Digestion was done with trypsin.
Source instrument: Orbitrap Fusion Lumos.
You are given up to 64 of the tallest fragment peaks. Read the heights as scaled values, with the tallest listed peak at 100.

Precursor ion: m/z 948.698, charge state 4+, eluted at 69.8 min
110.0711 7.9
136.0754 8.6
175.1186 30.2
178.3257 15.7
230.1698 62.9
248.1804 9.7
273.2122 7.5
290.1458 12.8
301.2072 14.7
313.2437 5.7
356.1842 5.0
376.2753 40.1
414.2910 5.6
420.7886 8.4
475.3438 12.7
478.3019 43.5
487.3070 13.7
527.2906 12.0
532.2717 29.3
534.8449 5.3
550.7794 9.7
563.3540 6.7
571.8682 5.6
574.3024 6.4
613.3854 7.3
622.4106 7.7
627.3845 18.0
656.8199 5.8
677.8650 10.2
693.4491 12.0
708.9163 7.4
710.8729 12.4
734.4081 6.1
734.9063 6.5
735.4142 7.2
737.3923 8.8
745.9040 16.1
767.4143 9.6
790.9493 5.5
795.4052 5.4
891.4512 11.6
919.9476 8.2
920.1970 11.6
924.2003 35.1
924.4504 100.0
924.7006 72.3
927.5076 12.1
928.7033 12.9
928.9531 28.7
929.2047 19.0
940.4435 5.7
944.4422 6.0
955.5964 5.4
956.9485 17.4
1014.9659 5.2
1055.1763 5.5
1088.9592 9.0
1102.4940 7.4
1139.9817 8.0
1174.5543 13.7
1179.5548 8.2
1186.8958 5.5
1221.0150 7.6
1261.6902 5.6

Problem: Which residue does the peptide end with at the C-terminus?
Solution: Residue: arginine (R).

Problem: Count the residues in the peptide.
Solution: A total of 27 residues.

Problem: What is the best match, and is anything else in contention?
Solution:
1. [TMT6plex]-ALK[TMT6plex]S[Phospho]DIGQYTC[Methylthio]DC[Methylthio]GTDQTSGK[TMT6plex]LDIEDR [99%]

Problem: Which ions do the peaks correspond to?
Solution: 924.4504 [precursor-H3PO4 4+ 13C], 924.7006 [precursor-H3PO4 4+ 13C2], 230.1698 [whole tag], 478.3019 [b5-H3PO4 2+], 924.2003 [precursor-H3PO4 4+], 175.1186 [y1], 532.2717 [y4], 627.3845 [b8-H3PO4 2+], 956.9485 [y15 2+], 745.9040 [y11 2+], 301.2072 [b1], 290.1458 [y2], 527.2906 [b5 2+], 891.4512 [b12-H3PO4 2+], 1088.9592 [y17 2+], 737.3923 [y11-NH3 2+], 136.0754 [immonium Y], 420.7886 [b4-H3PO4 2+], 1221.0150 [y19 2+], 273.2122 [a1], 708.9163 [b9-H3PO4 2+], 1102.4940 [b16-H3PO4 2+], 563.3540 [b7-H3PO4 2+], 944.4422 [precursor-NH3 4+], 940.4435 [b12 2+], 1261.6902 [y9], 414.2910 [b2], 955.5964 [b5-H3PO4], 534.8449 [b6-H3PO4 2+]

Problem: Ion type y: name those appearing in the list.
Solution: y1, y2, y4, y9, y11, y15, y17 and y19.

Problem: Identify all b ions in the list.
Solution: b1, b2, b5 and b12.

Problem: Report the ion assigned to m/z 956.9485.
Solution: m/z 956.9485 represents y15 2+, namely the last 15 residues (CGTDQTSGKLDIEDR), charge 2+.